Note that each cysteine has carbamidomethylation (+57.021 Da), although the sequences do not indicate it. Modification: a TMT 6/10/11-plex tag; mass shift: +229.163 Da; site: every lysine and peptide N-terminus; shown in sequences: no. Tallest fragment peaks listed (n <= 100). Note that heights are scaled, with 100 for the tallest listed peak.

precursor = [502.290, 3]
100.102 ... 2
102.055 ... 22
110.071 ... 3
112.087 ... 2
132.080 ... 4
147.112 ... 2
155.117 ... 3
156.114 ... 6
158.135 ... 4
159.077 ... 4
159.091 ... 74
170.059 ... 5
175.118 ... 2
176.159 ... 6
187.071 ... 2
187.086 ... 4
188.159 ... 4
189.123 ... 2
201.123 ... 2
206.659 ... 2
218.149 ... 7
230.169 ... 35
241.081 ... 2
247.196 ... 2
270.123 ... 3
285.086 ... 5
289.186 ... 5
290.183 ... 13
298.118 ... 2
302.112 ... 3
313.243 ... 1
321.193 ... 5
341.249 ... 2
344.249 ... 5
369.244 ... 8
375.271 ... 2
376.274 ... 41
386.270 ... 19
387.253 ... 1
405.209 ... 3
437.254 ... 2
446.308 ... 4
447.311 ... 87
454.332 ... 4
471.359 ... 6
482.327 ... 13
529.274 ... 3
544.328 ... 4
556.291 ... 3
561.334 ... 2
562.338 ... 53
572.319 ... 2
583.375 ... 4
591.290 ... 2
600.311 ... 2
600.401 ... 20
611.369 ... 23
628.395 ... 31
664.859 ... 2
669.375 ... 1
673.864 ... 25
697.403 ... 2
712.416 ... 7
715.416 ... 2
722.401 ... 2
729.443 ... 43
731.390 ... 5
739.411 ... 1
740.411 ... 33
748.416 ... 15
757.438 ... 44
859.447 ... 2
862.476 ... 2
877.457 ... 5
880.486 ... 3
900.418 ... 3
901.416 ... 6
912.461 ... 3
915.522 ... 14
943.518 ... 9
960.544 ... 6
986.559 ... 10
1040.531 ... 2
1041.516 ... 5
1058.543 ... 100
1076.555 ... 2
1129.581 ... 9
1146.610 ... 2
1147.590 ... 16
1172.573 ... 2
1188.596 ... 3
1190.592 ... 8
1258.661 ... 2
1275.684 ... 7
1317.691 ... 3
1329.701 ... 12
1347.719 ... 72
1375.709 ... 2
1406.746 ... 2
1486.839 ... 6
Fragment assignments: 376.274 is y1 +K, 447.311 is y2 +A, 562.338 is y3 +D, 748.416 is y4 +W, 877.457 is y5 +E, 386.270 is b1 +R, 628.395 is b3 +LE, 757.438 is b4 +E, 943.518 is b5 +W, 1058.543 is b6 +D, 1129.581 is b7 +A, 544.328 is y3-H2O, 731.390 is y4-NH3, 859.447 is y5-H2O, 482.327 is b2-NH3, 611.369 is b3-NH3, 740.411 is b4-NH3, 1040.531 is b6-H2O, 1041.516 is b6-NH3, 556.291 is b7-H2O++, 471.359 is a2, 600.401 is a3, 729.443 is a4, 915.522 is a5, 159.077 is int. DA-CO, 187.071 is int. DA, 302.112 is int. WD, 102.055 is imm. E, 112.087 is imm. R-NH3, 159.091 is imm. W, 230.169 is cleaved tag
Candidates, best first:
1) RLEEWDAK (99%)
Chemical formula: C62[13C]8H111N15[15N]2O19 | Share of listed intensity explained: 67% | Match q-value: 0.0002 | Protein match: Tripeptidyl-peptidase 2 (NEMVEDRAFT_v1g176183, A7T1C0) | Measured neutral mass: 1503.848 Da

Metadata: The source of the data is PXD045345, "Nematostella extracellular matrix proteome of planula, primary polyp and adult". Sample organism: Nematostella vectensis. Recorded for this sample: material: decellularized mesoglea (extracellular matrix). Proteolytic enzyme: trypsin. The mass spectrometer was Q Exactive.